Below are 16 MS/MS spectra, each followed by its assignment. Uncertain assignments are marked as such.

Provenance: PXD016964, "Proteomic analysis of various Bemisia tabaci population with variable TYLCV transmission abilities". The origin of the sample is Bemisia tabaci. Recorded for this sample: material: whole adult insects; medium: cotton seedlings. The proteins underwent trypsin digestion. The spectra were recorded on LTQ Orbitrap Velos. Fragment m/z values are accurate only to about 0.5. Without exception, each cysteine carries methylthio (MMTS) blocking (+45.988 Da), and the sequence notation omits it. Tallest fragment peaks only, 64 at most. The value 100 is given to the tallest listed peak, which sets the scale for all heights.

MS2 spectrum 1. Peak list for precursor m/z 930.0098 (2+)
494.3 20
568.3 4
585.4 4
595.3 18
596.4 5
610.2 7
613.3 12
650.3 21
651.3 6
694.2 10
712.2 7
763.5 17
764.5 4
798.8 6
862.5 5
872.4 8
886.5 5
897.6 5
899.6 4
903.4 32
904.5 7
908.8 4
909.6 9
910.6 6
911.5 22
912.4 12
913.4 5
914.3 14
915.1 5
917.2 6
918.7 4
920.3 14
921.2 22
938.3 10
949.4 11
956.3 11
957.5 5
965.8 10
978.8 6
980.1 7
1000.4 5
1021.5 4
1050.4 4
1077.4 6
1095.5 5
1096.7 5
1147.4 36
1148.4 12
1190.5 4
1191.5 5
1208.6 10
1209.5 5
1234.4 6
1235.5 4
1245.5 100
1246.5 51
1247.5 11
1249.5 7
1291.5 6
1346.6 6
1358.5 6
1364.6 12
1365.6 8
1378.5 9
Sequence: GIVETLPQASVIGVGFDR as its M+1 isotope
Match confidence: high, 90%
Bonds covered: 6 of 17 | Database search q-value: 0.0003 | Measured neutral mass: 1858.005 Da (M+1 peak)
Fragment matches: 494.3 y4, 585.4 a6, 595.3 b6-H2O, 596.4 b6-H2O isotope, 613.3 b6, 650.3 y6, 651.3 y6 isotope, 763.5 y7, 764.5 y7 isotope, 862.5 y8, 909.6 b9, 910.6 b9 isotope, 920.3 p-H2O++, 949.4 y9, 1077.4 b11-H2O, 1095.5 b11, 1191.5 b12-NH3, 1208.6 b12, 1209.5 b12 isotope, 1245.5 y12, 1246.5 y12 isotope, 1346.6 b14-H2O, 1364.6 b14, 1365.6 b14 isotope

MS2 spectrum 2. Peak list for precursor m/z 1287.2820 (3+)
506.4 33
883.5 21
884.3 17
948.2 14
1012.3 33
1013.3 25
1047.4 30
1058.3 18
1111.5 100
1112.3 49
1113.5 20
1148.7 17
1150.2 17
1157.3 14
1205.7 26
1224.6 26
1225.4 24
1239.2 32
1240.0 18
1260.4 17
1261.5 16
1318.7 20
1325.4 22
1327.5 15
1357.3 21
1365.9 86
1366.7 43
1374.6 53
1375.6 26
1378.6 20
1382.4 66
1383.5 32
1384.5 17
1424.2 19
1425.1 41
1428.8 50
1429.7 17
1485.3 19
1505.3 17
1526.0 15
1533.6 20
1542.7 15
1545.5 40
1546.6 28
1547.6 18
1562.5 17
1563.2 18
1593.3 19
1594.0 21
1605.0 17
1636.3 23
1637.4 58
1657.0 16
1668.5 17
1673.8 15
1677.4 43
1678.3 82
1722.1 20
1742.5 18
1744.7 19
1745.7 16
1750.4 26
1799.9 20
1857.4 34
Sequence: IFVGGLSTDLTDDDIKNYFAQYGTIVETEM[Oxidation]PFDK as its M+1 isotope
Match confidence: very high, 99%
Bonds covered: 19 of 33 | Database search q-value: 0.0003 | Measured neutral mass: 3858.824 Da (M+1 peak)
Fragment matches: 506.4 y4, 883.5 y7, 1012.3 y8, 1013.3 y8 isotope, 1058.3 b19++, 1111.5 y9, 1112.3 y9 isotope, 1205.7 y20++, 1224.6 y10, 1225.4 y10 isotope, 1239.2 b22++, 1325.4 y11, 1365.9 b25-H2O++, 1374.6 b25++, 1378.6 y23++, 1382.4 y12, 1383.5 y12 isotope, 1424.2 b26++, 1428.8 y24++, 1485.3 y25++, 1542.7 y26++, 1545.5 y13, 1546.6 y13 isotope, 1593.3 y27++, 1673.8 y14, 1677.4 b30++, 1722.1 y30++, 1744.7 y15, 1745.7 y15 isotope, 1750.4 y31++, 1857.4 b33++

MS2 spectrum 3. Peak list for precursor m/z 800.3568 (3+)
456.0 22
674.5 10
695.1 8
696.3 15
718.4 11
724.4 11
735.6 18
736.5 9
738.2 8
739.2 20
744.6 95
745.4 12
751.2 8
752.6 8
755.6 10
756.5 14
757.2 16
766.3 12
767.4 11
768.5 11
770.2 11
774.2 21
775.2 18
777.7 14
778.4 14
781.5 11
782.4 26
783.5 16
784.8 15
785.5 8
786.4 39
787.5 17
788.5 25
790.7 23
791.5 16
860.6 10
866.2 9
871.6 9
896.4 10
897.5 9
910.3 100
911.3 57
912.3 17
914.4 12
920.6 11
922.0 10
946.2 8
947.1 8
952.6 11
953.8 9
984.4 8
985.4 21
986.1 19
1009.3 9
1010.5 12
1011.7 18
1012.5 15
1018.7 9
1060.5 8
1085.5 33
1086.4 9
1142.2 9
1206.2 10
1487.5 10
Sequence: SSSVSETNPGLTN[Deamidated]NVPFSPDACK as its M+1 isotope
Match confidence: very low, 20%
Lower-ranked matches: SSSVSETN[Deamidated]PGLTNNVPFSPDACK as its M+1 isotope (very low, 20%); SSSVSETNPGLTNNVPFSPDACK as its M+2 isotope (very low, 20%); SSSVSETNPGLTNN[Deamidated]VPFSPDACK as its M+1 isotope (very low, 15%)
Measured neutral mass: 2398.049 Da (M+1 peak)
Fragment matches (best match): 744.6 b15++, 755.6 y14++, 910.3 y8, 911.3 y8 isotope, 1009.3 y9

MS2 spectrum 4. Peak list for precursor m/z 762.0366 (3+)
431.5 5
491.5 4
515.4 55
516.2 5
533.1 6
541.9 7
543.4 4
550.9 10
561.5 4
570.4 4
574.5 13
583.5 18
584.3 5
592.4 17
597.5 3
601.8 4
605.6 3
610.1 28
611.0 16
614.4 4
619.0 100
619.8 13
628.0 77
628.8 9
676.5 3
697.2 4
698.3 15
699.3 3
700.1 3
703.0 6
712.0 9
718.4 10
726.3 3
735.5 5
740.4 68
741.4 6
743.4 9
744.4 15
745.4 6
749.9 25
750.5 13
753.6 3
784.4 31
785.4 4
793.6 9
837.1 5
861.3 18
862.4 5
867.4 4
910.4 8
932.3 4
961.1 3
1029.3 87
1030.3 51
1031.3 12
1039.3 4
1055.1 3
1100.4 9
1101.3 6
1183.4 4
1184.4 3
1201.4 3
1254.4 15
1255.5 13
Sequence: RPATQNQANTTAPAYSTM[Oxidation]STR as its M+1 isotope
Match confidence: very high, 99%
Bonds covered: 10 of 20 | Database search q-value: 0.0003 | Measured neutral mass: 2283.088 Da (M+1 peak)
Fragment matches: 515.4 y9++, 550.9 y10++, 583.5 b11-H2O++, 592.4 b11++ or y11-H2O++, 619.0 b12-H2O++, 628.0 b12++, 676.5 b13++, 698.3 y6, 699.3 y6 isotope, 712.0 b14++, 744.4 y14++, 784.4 b15-H2O++, 793.6 b15++, 837.1 b16++, 861.3 y7, 862.4 y7 isotope, 867.4 b8, 932.3 y8, 961.1 b18++, 1029.3 y9, 1030.3 y9 isotope, 1100.4 y10, 1101.3 y10 isotope, 1201.4 y11, 1254.4 b12, 1255.5 b12 isotope

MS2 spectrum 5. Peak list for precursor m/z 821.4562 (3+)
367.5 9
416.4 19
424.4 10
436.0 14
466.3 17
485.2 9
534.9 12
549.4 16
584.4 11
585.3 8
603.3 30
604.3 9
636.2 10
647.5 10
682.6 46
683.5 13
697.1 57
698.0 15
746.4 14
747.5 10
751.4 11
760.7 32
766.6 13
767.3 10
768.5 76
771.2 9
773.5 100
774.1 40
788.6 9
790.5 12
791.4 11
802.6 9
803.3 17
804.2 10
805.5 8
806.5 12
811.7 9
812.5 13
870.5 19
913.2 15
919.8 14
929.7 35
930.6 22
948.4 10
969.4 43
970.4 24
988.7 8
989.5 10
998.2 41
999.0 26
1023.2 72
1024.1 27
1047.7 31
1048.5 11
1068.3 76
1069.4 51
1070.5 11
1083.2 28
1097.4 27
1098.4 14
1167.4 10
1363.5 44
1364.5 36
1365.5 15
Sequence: TGHAVHPAVVKPVVPVVHGYPHY as its M+2 isotope
Match confidence: very high, 99%
Bonds covered: 15 of 22 | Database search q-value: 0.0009 | Measured neutral mass: 2461.347 Da (M+2 peak)
Fragment matches: 416.4 y3, 436.0 b9++, 466.3 b5, 485.2 b10++, 534.9 y9++, 549.4 b11++, 584.4 y10++, 603.3 b6, 604.3 b6 isotope, 636.2 y5, 647.5 b13++, 682.6 y12++ or b20+++, 697.1 b14++, 746.4 y13++, 760.7 b22+++, 768.5 y21+++, 771.2 b8, 773.5 y6, 870.5 b9, 913.2 b18++, 929.7 y17++, 969.4 b10, 970.4 b10 isotope, 998.2 y18++, 1023.2 b20++, 1047.7 y19++, 1068.3 y9, 1069.4 y9 isotope, 1083.2 y20++, 1097.4 b11, 1098.4 b11 isotope, 1167.4 y10, 1363.5 y12, 1364.5 y12 isotope

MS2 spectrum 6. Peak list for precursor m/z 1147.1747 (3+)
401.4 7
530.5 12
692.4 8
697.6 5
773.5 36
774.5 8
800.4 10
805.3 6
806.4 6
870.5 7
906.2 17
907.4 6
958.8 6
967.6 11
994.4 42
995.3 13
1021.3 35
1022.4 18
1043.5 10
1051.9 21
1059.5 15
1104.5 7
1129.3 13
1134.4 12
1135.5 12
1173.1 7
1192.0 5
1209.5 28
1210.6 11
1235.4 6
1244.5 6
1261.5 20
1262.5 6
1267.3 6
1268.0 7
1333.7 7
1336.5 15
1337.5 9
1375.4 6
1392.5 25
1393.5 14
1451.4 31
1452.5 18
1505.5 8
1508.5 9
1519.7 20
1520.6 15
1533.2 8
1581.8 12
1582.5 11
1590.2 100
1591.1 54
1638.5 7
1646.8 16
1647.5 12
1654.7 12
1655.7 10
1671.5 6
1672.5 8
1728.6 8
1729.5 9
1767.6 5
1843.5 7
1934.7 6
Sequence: REDYQLTDISDDGYLCLMSDNGDLREDLK as its M+1 isotope
Match confidence: very high, 98%
Bonds covered: 18 of 28 | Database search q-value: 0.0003 | Measured neutral mass: 3438.502 Da (M+1 peak)
Fragment matches: 530.5 y9++, 692.4 b5, 773.5 y6, 774.5 y6 isotope, 805.3 b6, 870.5 y7-H2O, 906.2 b7, 907.4 b7 isotope, 967.6 b16++, 994.4 y17++, 1021.3 b8, 1022.4 b8 isotope, 1051.9 y18++ or y27+++, 1059.5 y9, 1134.4 b9, 1209.5 y21++, 1244.5 y11-NH3, 1261.5 y11, 1262.5 y11 isotope, 1333.7 b23++, 1336.5 b11, 1337.5 b11 isotope, 1375.4 y12-NH3, 1392.5 y12, 1393.5 y12 isotope, 1451.4 b12, 1452.5 b12 isotope, 1505.5 y13, 1508.5 b13, 1519.7 y26++, 1590.2 b27++, 1646.8 b28++, 1654.7 y14, 1655.7 y14 isotope, 1671.5 b14

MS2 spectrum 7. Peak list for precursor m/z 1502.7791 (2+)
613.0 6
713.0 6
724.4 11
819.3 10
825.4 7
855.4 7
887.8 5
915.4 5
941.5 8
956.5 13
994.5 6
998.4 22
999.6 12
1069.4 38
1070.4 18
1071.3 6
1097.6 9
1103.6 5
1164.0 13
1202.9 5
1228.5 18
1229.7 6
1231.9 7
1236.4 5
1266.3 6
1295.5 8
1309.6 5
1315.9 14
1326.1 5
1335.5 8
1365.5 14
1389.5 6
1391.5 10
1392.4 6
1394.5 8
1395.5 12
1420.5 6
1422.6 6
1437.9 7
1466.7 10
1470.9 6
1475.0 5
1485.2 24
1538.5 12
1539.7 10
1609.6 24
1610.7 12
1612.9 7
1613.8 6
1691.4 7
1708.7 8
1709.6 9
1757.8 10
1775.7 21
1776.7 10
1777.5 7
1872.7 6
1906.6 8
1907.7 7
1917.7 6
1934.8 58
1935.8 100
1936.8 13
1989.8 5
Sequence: ILKGEYDHLPEVAFYMVGPIEEVVQK as its M+1 isotope
Match confidence: very high, 99%
Bonds covered: 11 of 25 | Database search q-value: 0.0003 | Measured neutral mass: 3003.544 Da (M+1 peak)
Fragment matches: 819.3 b7, 941.5 y8, 956.5 b8, 998.4 y9, 1069.4 b9, 1070.4 b9 isotope, 1097.6 y10, 1228.5 y11, 1229.7 y11 isotope, 1231.9 y21++, 1295.5 b11, 1391.5 y12, 1392.4 y12 isotope, 1394.5 b12, 1609.6 y14, 1610.7 y14 isotope, 1612.9 b14, 1613.8 b14 isotope, 1708.7 y15, 1709.6 y15 isotope, 1757.8 b15-H2O, 1775.7 b15, 1776.7 b15 isotope, 1934.8 y17

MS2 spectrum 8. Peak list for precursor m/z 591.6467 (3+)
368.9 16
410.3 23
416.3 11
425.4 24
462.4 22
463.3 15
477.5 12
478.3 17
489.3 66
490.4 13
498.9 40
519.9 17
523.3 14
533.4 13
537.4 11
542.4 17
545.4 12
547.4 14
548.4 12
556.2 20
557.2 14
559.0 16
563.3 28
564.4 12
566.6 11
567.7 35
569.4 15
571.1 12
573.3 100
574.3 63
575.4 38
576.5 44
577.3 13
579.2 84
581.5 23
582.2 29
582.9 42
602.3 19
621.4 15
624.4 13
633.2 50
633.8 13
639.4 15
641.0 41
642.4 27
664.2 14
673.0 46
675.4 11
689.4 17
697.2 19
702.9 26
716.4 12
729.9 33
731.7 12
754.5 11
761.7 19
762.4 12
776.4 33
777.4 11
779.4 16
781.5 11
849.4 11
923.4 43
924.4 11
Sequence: EAINPNPLFSSLPSASK as its M+1 isotope
Match confidence: very high, 99%
Bonds covered: 9 of 16 | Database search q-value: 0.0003 | Measured neutral mass: 1771.918 Da (M+1 peak)
Fragment matches: 425.4 b8++, 462.4 y9++, 489.3 y5, 490.4 y5 isotope, 498.9 b9++, 542.4 b10++, 567.7 y11++, 602.3 y6, 624.4 y12++, 639.4 b6, 642.4 b12++, 673.0 y13++, 689.4 y7, 729.9 y14++, 776.4 y8, 777.4 y8 isotope, 849.4 b8, 923.4 y9, 924.4 y9 isotope

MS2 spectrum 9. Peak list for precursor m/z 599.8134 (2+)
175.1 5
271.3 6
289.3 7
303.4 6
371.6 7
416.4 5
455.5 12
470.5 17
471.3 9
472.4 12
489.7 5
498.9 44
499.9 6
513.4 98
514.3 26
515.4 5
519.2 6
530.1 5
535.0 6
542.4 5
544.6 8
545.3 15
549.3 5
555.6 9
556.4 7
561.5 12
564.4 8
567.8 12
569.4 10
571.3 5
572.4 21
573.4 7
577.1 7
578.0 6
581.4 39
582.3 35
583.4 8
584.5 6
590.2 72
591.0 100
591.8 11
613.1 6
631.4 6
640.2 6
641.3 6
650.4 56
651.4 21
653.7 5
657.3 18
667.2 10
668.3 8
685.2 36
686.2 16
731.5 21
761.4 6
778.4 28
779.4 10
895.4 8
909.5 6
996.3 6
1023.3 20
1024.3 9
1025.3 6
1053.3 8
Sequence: SNSMQHPIKR as its M+1 isotope
Match confidence: very high, 99%
Bonds covered: 7 of 9 | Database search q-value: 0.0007 | Measured neutral mass: 1197.612 Da (M+1 peak)
Fragment matches: 175.1 y1, 455.5 y7++, 498.9 y8++, 513.4 y4, 514.3 y4 isotope, 530.1 b5-H2O, 590.2 p-H2O++, 650.4 y5, 651.4 y5 isotope, 657.3 a6, 667.2 b6-H2O, 685.2 b6, 686.2 b6 isotope, 761.4 y6-NH3, 778.4 y6, 779.4 y6 isotope, 895.4 b8, 909.5 y7, 1023.3 b9, 1024.3 b9 isotope

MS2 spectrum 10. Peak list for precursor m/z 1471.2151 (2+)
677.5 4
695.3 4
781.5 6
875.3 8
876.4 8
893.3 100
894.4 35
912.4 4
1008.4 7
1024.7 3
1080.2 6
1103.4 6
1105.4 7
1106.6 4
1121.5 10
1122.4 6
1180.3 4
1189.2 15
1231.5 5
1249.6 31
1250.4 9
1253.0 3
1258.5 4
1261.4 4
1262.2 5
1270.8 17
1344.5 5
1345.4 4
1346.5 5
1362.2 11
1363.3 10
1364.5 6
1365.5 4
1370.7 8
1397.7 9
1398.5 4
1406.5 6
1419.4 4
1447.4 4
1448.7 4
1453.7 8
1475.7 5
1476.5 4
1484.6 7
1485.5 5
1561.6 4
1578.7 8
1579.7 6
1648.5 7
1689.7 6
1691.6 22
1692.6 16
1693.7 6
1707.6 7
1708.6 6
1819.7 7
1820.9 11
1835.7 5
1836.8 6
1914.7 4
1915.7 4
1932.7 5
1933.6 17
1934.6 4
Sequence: LSAEYPEEWKEITDKLDPTGEQYAK as its M+1 isotope
Match confidence: very high, 99%
Bonds covered: 12 of 24 | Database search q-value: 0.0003 | Measured neutral mass: 2940.416 Da (M+1 peak)
Fragment matches: 695.3 y6, 875.3 y8-H2O, 876.4 y8-NH3, 893.3 y8, 894.4 y8 isotope, 1008.4 y9, 1103.4 y10-H2O, 1105.4 b9, 1106.6 b9 isotope, 1121.5 y10, 1122.4 y10 isotope, 1189.2 y20++, 1231.5 y11-H2O, 1249.6 y11, 1250.4 y11 isotope, 1270.8 y21++, 1344.5 b11-H2O, 1346.5 y12-H2O, 1370.7 y23++, 1397.7 b24++, 1448.7 y13-NH3, 1475.7 b12, 1476.5 b12 isotope, 1561.6 y14-NH3, 1578.7 y14, 1579.7 y14 isotope, 1689.7 y15-H2O, 1691.6 b14, 1692.6 b14 isotope, 1819.7 b15, 1932.7 b16

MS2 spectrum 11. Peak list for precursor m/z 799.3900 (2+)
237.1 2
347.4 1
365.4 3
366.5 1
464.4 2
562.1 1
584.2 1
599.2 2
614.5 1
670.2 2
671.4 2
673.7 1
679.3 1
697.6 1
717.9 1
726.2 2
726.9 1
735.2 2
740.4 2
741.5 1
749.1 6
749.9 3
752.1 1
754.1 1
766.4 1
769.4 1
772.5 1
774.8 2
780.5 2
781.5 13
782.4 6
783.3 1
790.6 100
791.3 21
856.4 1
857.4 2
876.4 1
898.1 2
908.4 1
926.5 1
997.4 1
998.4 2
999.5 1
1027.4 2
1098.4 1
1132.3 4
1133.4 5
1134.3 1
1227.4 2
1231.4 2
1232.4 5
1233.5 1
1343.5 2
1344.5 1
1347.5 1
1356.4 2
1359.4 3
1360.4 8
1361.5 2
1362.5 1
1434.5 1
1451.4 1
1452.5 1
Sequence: VHQVFESVASSYDK as its M+2 isotope
Match confidence: high, 90%
Bonds covered: 4 of 13 | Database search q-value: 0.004 | Measured neutral mass: 1596.765 Da (M+2 peak)
Fragment matches: 749.1 y13++, 1132.3 y10, 1231.4 y11, 1359.4 y12

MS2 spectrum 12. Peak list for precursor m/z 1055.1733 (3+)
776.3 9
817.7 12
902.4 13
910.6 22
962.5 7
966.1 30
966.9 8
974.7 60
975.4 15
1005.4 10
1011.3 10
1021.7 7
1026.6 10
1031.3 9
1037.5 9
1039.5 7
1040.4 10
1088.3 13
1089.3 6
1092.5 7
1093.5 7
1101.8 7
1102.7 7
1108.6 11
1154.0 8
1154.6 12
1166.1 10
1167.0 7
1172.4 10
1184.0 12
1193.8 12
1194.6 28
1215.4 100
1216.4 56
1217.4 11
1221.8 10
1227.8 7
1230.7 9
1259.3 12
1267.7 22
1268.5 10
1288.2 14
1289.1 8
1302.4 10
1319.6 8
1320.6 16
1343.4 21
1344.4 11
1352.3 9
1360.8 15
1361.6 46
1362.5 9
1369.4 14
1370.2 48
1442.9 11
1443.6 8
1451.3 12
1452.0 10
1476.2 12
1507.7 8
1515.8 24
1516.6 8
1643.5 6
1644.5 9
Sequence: EISLWFPEKEIFNWQPASYSWVYEN as its M+1 isotope
Match confidence: low, 60%
Lower-ranked matches: EISLWFPEKEIFN[Deamidated]WQPASYSWVYEN (very low, 20%); EISLWFPEKEIFNWQ[Deamidated]PASYSWVYEN (very low, 10%); EISLWFPEKEIFNWQPASYSWVYEN[Deamidated] (very low, 10%)
Measured neutral mass: 3162.498 Da (M+1 peak)
Fragment matches (best match): 776.3 b6, 817.7 b13++, 910.6 b14++, 974.7 b15++, 1101.8 b18++, 1193.8 y19++, 1215.4 y10, 1216.4 y10 isotope, 1267.7 y20++, 1343.4 y11, 1344.4 y11 isotope, 1360.8 y21++ or b22-H2O++, 1451.3 b23++, 1515.8 b24++, 1643.5 y13

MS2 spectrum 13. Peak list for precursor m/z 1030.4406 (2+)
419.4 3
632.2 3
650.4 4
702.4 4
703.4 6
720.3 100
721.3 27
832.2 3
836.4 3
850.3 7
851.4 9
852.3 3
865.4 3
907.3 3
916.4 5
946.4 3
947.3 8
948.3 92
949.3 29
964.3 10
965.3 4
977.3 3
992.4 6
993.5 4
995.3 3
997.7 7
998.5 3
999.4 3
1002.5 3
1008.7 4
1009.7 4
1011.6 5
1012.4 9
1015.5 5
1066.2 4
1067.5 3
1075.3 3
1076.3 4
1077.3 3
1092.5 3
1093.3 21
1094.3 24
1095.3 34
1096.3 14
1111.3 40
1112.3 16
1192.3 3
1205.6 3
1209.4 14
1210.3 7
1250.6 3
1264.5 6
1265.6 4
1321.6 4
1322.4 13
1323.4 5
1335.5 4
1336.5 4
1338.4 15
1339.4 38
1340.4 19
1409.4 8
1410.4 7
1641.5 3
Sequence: EVEEYAENFPMPGFEDR as its M+1 isotope
Match confidence: high, 95%
Bonds covered: 6 of 16 | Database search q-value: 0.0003 | Measured neutral mass: 2058.867 Da (M+1 peak)
Fragment matches: 632.2 b5-H2O, 720.3 y6, 721.3 y6 isotope, 832.2 b7-H2O, 850.3 b7, 851.4 y7 or y14++, 947.3 b8-NH3, 948.3 y8, 949.3 y8 isotope, 964.3 b8, 1093.3 b9-H2O, 1094.3 b9-NH3, 1095.3 y9, 1096.3 y9 isotope, 1111.3 b9, 1112.3 b9 isotope, 1192.3 y10-NH3, 1209.4 y10, 1210.3 y10 isotope, 1322.4 b11-NH3, 1323.4 b11-NH3 isotope, 1338.4 y11, 1339.4 b11, 1340.4 b11 isotope, 1409.4 y12, 1410.4 y12 isotope

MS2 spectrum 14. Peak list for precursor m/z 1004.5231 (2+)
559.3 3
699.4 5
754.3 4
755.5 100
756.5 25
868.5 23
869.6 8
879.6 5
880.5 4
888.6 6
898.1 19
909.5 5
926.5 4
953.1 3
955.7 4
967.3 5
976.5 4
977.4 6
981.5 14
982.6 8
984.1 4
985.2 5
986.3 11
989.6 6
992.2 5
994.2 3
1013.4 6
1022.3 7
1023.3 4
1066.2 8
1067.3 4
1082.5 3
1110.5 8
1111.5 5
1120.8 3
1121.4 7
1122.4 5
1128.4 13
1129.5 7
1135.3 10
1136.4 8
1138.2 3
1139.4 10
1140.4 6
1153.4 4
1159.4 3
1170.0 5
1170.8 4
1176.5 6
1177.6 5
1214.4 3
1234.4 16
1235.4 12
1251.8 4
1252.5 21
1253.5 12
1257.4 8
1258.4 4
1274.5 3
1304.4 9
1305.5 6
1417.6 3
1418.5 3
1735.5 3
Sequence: VSVDFSCLELIPVNQVAK as its M+1 isotope
Match confidence: high, 90%
Bonds covered: 5 of 17 | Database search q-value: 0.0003 | Measured neutral mass: 2007.032 Da (M+1 peak)
Fragment matches: 559.3 y5, 755.5 y7, 756.5 y7 isotope, 868.5 y8, 869.6 y8 isotope, 981.5 y9, 982.6 y9 isotope, 1110.5 y10, 1121.4 b10-H2O, 1122.4 b10-H2O isotope, 1139.4 b10, 1140.4 b10 isotope, 1234.4 b11-H2O, 1235.4 b11-H2O isotope, 1252.5 b11, 1253.5 b11 isotope

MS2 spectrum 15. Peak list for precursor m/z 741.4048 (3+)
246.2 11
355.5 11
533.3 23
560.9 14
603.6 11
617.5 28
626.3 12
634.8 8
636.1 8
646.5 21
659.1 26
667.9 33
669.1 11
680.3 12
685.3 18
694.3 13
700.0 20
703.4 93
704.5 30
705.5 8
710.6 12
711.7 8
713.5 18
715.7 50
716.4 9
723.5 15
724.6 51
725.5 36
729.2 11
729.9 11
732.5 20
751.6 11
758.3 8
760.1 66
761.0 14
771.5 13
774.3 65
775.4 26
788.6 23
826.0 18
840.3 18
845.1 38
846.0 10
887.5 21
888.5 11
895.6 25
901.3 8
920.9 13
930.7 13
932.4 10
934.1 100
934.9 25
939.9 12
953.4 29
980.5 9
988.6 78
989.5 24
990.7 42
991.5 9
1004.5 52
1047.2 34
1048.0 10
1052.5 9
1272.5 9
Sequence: KIIPIDDHMGITIAGLTADAR as its M+1 isotope
Match confidence: very high, 99%
Bonds covered: 14 of 20 | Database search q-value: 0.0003 | Measured neutral mass: 2221.193 Da (M+1 peak)
Fragment matches: 246.2 y2, 533.3 y5, 560.9 b10++, 617.5 b11++, 646.5 y6, 659.1 b12-H2O++, 667.9 b12++, 680.3 b6, 685.3 y7-H2O, 703.4 y7, 704.5 y7 isotope, 715.7 b13-H2O++, 724.6 b13++, 760.1 b14++, 771.5 y15++, 774.3 y8, 775.4 y8 isotope, 788.6 b15++, 845.1 b16++, 887.5 y9, 888.5 y9 isotope, 895.6 b17++, 932.4 b8, 934.1 y18++, 988.6 y10 or b19++, 990.7 y19++, 1047.2 y20++

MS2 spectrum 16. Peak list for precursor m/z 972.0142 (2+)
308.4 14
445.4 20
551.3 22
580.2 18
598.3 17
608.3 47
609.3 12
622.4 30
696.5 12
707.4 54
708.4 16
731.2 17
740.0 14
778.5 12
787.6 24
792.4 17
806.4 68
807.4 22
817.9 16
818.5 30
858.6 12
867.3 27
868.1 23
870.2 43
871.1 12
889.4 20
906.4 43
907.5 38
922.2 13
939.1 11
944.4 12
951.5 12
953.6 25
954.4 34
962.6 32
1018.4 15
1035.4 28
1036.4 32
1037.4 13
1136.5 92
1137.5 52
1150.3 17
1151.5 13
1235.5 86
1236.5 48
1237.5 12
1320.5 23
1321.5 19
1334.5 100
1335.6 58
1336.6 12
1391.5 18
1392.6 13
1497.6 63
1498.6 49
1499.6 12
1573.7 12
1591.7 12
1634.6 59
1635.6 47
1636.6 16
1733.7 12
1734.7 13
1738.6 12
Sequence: AHVHYVVTENGIASLFGK as its M+1 isotope
Match confidence: very high, 99%
Bonds covered: 13 of 17 | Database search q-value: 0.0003 | Measured neutral mass: 1942.014 Da (M+1 peak)
Fragment matches: 551.3 y5, 580.2 a5, 608.3 b5, 609.3 b5 isotope, 622.4 y6, 696.5 b13++, 707.4 b6, 708.4 b6 isotope, 792.4 y8, 806.4 b7, 807.4 b7 isotope, 817.9 y15++, 867.3 y16++, 870.2 b16++, 889.4 b8-H2O or y9-NH3, 906.4 y9, 962.6 p-H2O++, 1018.4 b9-H2O or y10-NH3, 1035.4 y10, 1036.4 b9, 1037.4 b9 isotope, 1136.5 y11, 1137.5 y11 isotope, 1150.3 b10, 1151.5 b10 isotope, 1235.5 y12, 1236.5 y12 isotope, 1320.5 b12, 1321.5 b12 isotope, 1334.5 y13, 1335.6 y13 isotope, 1391.5 b13, 1392.6 b13 isotope, 1497.6 y14, 1498.6 y14 isotope, 1573.7 b15-H2O, 1591.7 b15, 1634.6 y15, 1635.6 y15 isotope, 1733.7 y16, 1734.7 y16 isotope, 1738.6 b16